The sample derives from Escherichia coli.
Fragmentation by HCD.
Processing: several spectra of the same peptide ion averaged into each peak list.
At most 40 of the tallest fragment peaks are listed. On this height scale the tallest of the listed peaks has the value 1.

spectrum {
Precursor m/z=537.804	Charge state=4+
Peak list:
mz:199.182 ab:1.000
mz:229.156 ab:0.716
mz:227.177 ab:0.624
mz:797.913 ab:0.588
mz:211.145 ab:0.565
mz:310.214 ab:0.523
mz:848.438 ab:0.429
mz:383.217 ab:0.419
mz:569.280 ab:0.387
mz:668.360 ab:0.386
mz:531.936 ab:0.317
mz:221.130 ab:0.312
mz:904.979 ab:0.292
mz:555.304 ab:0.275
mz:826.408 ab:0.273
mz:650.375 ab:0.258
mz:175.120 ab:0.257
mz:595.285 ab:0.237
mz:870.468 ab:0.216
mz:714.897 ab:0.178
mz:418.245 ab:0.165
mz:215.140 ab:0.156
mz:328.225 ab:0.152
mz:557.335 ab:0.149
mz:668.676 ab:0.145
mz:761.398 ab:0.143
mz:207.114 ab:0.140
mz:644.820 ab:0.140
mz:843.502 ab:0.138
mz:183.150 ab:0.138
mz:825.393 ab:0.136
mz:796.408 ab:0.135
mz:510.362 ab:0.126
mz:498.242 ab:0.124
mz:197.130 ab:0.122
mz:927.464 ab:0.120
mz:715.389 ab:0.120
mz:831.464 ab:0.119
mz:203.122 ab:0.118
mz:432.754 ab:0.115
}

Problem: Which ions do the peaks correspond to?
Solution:
| m/z | ion |
|---|---|
| 175.120 | y1 +R |
| 383.217 | y3 +HA |
| 498.242 | y4 +D |
| 569.280 | y5 +A |
| 796.408 | y7 +QV |
| 797.913 | y14²⁺ |
| 848.438 | y15²⁺ +T |
| 904.979 | y16²⁺ +L |
| 227.177 | b2 +IL |
| 199.182 | a2 |
| 197.130 | int LT-H2O |
| 215.140 | int LT |
| 310.214 | int ILT-H2O |
| 328.225 | int ILT |

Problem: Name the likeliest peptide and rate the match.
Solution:
#1 ILILTPTRELAMQVADHAR (99%)

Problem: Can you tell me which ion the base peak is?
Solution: At m/z 199.182: a2, corresponding to the first 2 residues (IL), charge 1+, minus CO.